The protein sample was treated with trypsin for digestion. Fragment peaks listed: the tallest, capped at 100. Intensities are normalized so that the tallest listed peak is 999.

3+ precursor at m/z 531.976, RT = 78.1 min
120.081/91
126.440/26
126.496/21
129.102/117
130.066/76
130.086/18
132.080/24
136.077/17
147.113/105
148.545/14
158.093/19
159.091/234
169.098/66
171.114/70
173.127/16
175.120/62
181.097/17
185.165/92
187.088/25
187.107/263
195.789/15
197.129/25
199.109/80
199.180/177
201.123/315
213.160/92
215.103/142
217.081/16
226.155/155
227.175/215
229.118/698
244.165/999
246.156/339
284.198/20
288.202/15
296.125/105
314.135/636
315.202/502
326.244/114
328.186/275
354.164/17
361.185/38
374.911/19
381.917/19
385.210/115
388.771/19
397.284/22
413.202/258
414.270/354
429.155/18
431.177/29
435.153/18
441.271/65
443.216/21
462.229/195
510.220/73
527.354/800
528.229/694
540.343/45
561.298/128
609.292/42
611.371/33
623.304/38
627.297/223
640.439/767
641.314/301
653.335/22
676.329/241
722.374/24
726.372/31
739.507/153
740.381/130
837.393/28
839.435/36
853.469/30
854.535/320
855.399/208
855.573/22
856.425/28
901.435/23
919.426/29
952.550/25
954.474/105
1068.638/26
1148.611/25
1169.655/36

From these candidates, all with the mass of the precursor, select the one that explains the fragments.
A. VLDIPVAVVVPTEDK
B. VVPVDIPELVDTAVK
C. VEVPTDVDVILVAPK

Option C. Matches (b and y ions) = 4 for A, 1 for B and 13 for C.

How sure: very strong, 99%
Peak annotations: 147.113 y_1, 244.165 y_2, 315.202 y_3, 414.270 y_4, 527.354 y_5, 640.439 y_6, 739.507 y_7, 854.535 y_8, 229.118 b_2, 328.186 b_3, 641.314 b_6, 740.381 b_7, 954.474 b_9, 129.102 y_1-H2O, 130.086 y_1-NH3, 226.155 y_2-H2O, 623.304 b_6-H2O, 722.374 b_7-H2O, 837.393 b_8-H2O, 201.123 a_2, 169.098 internal AP, 171.114 internal VA, 181.097 internal PT-H2O, 185.165 internal VI-CO, 187.107 internal DV-CO, 197.129 internal VP, 199.109 internal PT, 199.180 internal IL-CO, 213.160 internal VI, 215.103 internal DV, 217.081 internal TD, 227.175 internal IL, 284.198 internal LVA, 296.125 internal PTD-H2O, 314.135 internal PTD, 326.244 internal VIL, 397.284 internal ILVA, 413.202 internal VPTD, 431.177 internal TDVD, 441.271 internal DVIL, 528.229 internal PTDVD, 627.297 internal PTDVDV